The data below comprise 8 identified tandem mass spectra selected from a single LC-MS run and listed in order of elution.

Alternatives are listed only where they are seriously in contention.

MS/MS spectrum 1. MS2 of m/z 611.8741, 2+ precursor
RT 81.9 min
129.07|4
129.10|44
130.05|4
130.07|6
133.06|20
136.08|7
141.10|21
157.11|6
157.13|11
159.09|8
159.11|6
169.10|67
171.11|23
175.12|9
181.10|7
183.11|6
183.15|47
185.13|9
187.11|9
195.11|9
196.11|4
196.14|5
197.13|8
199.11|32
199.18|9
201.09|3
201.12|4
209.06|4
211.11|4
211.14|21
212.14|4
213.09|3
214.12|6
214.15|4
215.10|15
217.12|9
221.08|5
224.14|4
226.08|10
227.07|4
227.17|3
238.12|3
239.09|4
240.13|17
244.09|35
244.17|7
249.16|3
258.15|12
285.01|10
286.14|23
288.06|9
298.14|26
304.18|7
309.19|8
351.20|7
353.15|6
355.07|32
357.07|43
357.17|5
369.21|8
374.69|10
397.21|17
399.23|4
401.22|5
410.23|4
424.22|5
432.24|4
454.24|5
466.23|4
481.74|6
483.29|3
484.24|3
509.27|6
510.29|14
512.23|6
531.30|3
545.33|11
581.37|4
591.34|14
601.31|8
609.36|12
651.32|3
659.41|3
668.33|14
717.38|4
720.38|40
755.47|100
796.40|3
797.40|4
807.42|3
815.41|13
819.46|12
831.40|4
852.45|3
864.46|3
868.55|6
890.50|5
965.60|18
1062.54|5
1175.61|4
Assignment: VSAPLPLGELVK, 90%
Peak identities: 755.47 = y7, 169.10 = b2-H2O, 129.10 = y1-H2O, 965.60 = y9, 240.13 = b3-H2O, 397.21 = PLGE internal, 510.29 = PLGEL internal, 258.15 = b3, 609.36 = PLGELV internal, 545.33 = y5, 187.11 = b2, 369.21 = SAPL internal, 159.11 = a2, 868.55 = y8, 399.23 = GELV internal

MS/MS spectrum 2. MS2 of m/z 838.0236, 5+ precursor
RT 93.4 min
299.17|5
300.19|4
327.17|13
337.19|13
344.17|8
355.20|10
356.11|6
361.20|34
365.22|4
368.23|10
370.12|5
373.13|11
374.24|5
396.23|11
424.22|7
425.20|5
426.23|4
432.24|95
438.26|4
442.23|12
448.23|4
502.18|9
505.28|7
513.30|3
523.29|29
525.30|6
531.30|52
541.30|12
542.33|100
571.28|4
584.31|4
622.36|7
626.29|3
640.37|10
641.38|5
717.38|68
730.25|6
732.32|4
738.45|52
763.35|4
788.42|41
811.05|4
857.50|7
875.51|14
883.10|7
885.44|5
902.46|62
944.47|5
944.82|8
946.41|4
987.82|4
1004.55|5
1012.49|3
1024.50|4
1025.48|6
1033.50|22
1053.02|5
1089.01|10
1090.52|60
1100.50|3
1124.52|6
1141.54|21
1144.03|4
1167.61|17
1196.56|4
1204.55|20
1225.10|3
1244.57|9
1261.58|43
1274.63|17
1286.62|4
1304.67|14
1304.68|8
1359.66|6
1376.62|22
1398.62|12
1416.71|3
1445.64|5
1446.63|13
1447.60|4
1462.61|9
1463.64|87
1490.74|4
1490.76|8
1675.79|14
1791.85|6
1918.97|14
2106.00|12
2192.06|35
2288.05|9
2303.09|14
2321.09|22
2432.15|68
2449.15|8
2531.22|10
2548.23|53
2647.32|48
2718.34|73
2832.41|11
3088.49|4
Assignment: LTPVSASVVNEEEIAVVQESGEKNWWHYEHPVPANIK, 99%
Peak identities: 542.33 = y5, 2718.34 = y23, 2432.15 = y20-NH3, 2548.23 = y21, 738.45 = y7, 2647.32 = y22, 2192.06 = y18, 2321.09 = y19, 1167.61 = y10, 1274.63 = y21^2, 875.51 = y8, 2303.09 = y19-H2O, 1918.97 = y15, 442.23 = VVNE internal, 373.13 = NEE internal, 396.23 = PANI internal, 2531.22 = y21-NH3, 355.20 = PVSA internal, 502.18 = NEEE internal, 1304.68 = y11, 2449.15 = y20, 1490.76 = y12, 883.10 = y22^3, 1359.66 = y23^2, 525.30 = y5-NH3, 1053.02 = y17^2, 944.47 = y24^3, 374.24 = y3, 1004.55 = y9, 299.17 = ANI internal, 365.22 = PVPA internal, 584.31 = y10^2, 1024.50 = y16^2, 438.26 = y8^2, 1225.10 = y20^2

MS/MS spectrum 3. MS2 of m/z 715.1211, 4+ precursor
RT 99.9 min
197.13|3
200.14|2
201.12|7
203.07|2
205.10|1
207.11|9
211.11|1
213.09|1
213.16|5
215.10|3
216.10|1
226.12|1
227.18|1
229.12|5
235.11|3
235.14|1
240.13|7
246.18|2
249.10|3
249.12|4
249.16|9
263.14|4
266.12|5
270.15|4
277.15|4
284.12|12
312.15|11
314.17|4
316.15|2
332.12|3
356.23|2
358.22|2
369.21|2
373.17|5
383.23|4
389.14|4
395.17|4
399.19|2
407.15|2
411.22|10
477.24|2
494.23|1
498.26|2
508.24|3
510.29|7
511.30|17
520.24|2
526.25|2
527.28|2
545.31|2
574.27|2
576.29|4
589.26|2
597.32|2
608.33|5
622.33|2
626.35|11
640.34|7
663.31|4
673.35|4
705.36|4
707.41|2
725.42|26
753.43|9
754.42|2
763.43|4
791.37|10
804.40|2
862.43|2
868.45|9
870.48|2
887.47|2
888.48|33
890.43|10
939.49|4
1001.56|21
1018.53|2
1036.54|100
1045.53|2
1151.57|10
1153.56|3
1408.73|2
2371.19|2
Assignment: KSPVDVVYIVDSFGSLDPADIEHQVK, 99%
Peak identities: 1036.54 = y9, 888.48 = b8, 725.42 = b7, 1001.56 = b9, 511.30 = y4, 284.12 = DPA internal, 312.15 = PVD internal, 626.35 = b6, 1151.57 = y10, 411.22 = PVDV internal, 868.45 = y7, 249.16 = YI-CO internal, 207.11 = SF-CO internal, 753.43 = y6, 510.29 = PVDVV internal, 201.12 = SL internal, 640.34 = y5, 213.16 = IV internal, 266.12 = HQ internal, 608.33 = b11^2, 373.17 = GSLD internal, 229.12 = LD internal, 263.14 = VY internal, 314.17 = VDV internal, 663.31 = PADIEH internal, 673.35 = PVDVVY internal, 939.49 = y8, 576.29 = y10^2, 395.17 = EHQ internal, 277.15 = YI internal, 197.13 = PV internal, 215.10 = VD internal, 235.11 = SF internal, 246.18 = y2, 316.15 = SLD internal, 526.25 = PADIE internal, 399.19 = SPVD internal, 870.48 = b8-H2O, 527.28 = b5, 707.41 = b7-H2O, 1018.53 = y9-H2O, 622.33 = y5-H2O, 356.23 = y3-H2O, 203.07 = DS internal, 407.15 = DSFG internal, 477.24 = DVVY internal, 494.23 = EHQV internal, 235.14 = VY-CO internal, 205.10 = FG internal, 213.09 = DP internal

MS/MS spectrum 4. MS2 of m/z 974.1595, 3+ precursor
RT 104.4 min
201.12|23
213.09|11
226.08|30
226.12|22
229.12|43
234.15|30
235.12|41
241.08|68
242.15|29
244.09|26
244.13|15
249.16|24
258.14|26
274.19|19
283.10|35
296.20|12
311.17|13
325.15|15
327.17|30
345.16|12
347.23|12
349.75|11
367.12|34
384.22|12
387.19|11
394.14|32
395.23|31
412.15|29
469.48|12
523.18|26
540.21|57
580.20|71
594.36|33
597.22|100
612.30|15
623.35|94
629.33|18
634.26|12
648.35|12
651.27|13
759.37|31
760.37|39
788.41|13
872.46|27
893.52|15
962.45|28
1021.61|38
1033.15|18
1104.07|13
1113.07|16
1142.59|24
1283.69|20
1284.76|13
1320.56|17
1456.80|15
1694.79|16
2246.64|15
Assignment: [Gln->pyro-Glu]-QEGNQGVLTVEVEAAEFDKALDKAFTK, 90%
Peak identities: 597.22 = b6, 580.20 = b6-NH3, 241.08 = b2, 540.21 = b5, 1021.61 = y9, 594.36 = y5, 394.14 = b4-H2O, 395.23 = y3, 412.15 = b4, 523.18 = b5-NH3, 1283.69 = y11, 893.52 = y8, 213.09 = a2

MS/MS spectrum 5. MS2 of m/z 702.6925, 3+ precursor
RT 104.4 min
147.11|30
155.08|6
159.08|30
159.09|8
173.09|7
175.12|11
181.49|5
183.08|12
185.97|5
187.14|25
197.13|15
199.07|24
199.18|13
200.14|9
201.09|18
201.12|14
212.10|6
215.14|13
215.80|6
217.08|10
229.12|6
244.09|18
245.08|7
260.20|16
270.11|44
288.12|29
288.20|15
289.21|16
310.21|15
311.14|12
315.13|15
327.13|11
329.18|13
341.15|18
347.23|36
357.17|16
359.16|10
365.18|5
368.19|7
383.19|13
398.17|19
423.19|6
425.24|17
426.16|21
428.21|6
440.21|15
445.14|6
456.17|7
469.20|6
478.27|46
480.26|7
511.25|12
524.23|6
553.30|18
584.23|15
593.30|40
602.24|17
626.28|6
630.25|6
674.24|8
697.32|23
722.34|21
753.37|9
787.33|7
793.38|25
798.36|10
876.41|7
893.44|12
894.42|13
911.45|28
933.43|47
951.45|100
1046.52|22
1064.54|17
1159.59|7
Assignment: ASEAGADIITILGTAEDMSIK, 99%
Peak identities: 951.45 = y9, 933.43 = y9-H2O, 478.27 = y4, 270.11 = b3-H2O, 593.30 = y5, 347.23 = y3, 159.08 = b2, 147.11 = y1, 288.12 = b3, 911.45 = b10-H2O, 793.38 = y7, 187.14 = IT-CO internal, 199.07 = SE-H2O internal, 697.32 = b8-H2O, 1046.52 = y10-H2O, 722.34 = y6, 398.17 = b5-H2O, 341.15 = b4-H2O, 201.09 = EA internal, 244.09 = GAD internal, 602.24 = b7, 1064.54 = y10, 260.20 = y2, 357.17 = GADI internal, 315.13 = AGAD internal, 584.23 = b7-H2O, 197.13 = IT-H2O internal, 201.12 = SI internal, 894.42 = y8, 215.14 = IT internal, 183.08 = EA-H2O internal, 359.16 = b4, 217.08 = SE internal, 173.09 = TA internal, 876.41 = y8-H2O, 245.08 = ED internal, 469.20 = b6-H2O, 155.08 = TA-H2O internal, 229.12 = DI internal

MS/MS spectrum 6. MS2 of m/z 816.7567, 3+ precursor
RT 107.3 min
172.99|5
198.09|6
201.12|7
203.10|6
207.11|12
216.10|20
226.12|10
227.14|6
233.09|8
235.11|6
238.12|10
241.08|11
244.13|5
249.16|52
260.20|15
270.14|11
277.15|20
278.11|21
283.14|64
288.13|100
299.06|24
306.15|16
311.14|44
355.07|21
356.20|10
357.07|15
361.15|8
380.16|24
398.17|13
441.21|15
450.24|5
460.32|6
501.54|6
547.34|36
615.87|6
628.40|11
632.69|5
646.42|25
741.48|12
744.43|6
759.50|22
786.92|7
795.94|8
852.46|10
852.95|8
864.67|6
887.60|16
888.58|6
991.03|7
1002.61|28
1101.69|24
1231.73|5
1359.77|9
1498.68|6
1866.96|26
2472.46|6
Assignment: ASFYLYNTEEEVDKLVSSLIK, 99%
Peak identities: 288.13 = b3-H2O, 283.14 = FY-CO internal, 249.16 = YL-CO internal, 311.14 = FY internal, 547.34 = y5, 1002.61 = y9, 1866.96 = y16, 646.42 = y6, 1101.69 = y10, 380.16 = SFY-H2O internal, 759.50 = y7, 278.11 = YN internal, 277.15 = YL internal, 216.10 = NT internal, 306.15 = b3, 887.60 = y8, 260.20 = y2, 398.17 = SFY internal, 207.11 = SF-CO internal, 741.48 = y7-H2O, 628.40 = y6-H2O, 852.46 = y15^2, 1359.77 = y12, 201.12 = SL internal, 786.92 = y14-NH3^2, 460.32 = y4, 235.11 = SF internal, 198.09 = NT-H2O internal, 615.87 = y11^2, 244.13 = DK internal

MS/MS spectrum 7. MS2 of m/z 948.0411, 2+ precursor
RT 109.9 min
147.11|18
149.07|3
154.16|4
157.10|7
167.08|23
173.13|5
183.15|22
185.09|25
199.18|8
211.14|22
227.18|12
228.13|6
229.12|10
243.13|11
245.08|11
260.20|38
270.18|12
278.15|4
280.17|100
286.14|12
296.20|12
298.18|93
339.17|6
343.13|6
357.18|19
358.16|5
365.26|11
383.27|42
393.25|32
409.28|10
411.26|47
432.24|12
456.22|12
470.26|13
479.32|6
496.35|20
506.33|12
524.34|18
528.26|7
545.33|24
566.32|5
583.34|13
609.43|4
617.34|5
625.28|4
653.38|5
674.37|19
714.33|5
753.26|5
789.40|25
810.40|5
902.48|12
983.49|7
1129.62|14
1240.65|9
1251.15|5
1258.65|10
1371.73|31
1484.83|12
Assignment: LPSIIIENLIDELGDLK, 99%
Peak identities: 280.17 = b3-H2O, 298.18 = b3, 411.26 = b4, 383.27 = a4, 260.20 = y2, 393.25 = b4-H2O, 1371.73 = y12, 185.09 = PS internal, 789.40 = y7, 545.33 = y5, 167.08 = PS-H2O internal, 183.15 = a2, 211.14 = b2, 496.35 = a5, 674.37 = y6, 357.18 = IEN internal, 524.34 = b5, 147.11 = y1, 1129.62 = y10, 470.26 = IIEN internal, 286.14 = LGD internal, 270.18 = a3, 227.18 = II internal, 432.24 = y4, 902.48 = y8, 506.33 = b5-H2O, 1484.83 = y13, 243.13 = IE internal, 245.08 = DE internal, 1258.65 = y11, 229.12 = ID internal, 1240.65 = y11-H2O, 199.18 = II-CO internal, 157.10 = PS-CO internal, 228.13 = NL internal, 358.16 = IDE internal

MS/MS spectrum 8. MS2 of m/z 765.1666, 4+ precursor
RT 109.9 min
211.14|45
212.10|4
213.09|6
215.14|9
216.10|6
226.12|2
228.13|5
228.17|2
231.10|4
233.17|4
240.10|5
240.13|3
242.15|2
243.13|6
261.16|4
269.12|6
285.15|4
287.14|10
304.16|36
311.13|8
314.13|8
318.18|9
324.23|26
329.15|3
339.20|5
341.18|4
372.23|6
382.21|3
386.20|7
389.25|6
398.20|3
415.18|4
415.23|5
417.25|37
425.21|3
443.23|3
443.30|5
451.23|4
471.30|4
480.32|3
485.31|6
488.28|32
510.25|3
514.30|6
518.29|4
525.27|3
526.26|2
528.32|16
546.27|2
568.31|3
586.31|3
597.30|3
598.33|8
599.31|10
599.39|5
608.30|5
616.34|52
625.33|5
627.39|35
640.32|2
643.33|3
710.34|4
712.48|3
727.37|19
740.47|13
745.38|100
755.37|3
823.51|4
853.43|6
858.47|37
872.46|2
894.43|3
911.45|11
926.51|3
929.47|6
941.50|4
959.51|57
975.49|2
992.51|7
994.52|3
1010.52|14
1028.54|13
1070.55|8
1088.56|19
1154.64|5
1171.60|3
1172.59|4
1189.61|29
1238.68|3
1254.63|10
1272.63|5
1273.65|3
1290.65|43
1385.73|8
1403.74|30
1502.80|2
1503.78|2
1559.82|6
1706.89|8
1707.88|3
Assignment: GVASQSLQTGVPIIFGVLTTETIEQAIER, 99%
Peak identities: 745.38 = y6, 959.51 = y8, 616.34 = y5, 211.14 = PI internal, 1290.65 = y11, 858.47 = y7, 417.25 = y3, 304.16 = y2, 627.39 = PIIFGV internal, 488.28 = y4, 1403.74 = y12, 1189.61 = y10, 324.23 = PII internal, 727.37 = y6-H2O, 1088.56 = y9, 1010.52 = b11-H2O, 1028.54 = b11, 911.45 = b10-H2O, 599.31 = y5-NH3, 287.14 = y2-NH3, 318.18 = IFG internal, 215.14 = LT internal, 311.13 = EQA-H2O internal, 598.33 = y5-H2O, 1706.89 = y15, 1385.73 = y12-H2O, 1070.55 = y9-H2O, 386.20 = VASQ internal, 1559.82 = y14, 213.09 = TE-H2O internal, 216.10 = SQ internal, 929.47 = b10, 243.13 = IE internal, 228.13 = b3, 625.33 = b7-H2O, 1272.63 = y11-H2O, 231.10 = TE internal, 1172.59 = y10-NH3, 261.16 = IF internal, 233.17 = IF-CO internal, 471.30 = PIIF internal, 941.50 = y8-H2O, 329.15 = EQA internal, 425.21 = b5-H2O, 1171.60 = y10-H2O, 586.31 = y10-H2O^2, 443.23 = b5, 1238.68 = b13, 643.33 = b7, 242.15 = LQ internal, 1502.80 = y13, 872.46 = b9

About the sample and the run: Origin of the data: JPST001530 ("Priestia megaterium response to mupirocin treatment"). The sample was sourced from Priestia megaterium NBRC 15308 = ATCC 14581. The sample: strain: NBRC 15308 (ATCC 14581). Digestion was done with trypsin. The experiment used Q Exactive as its mass spectrometer.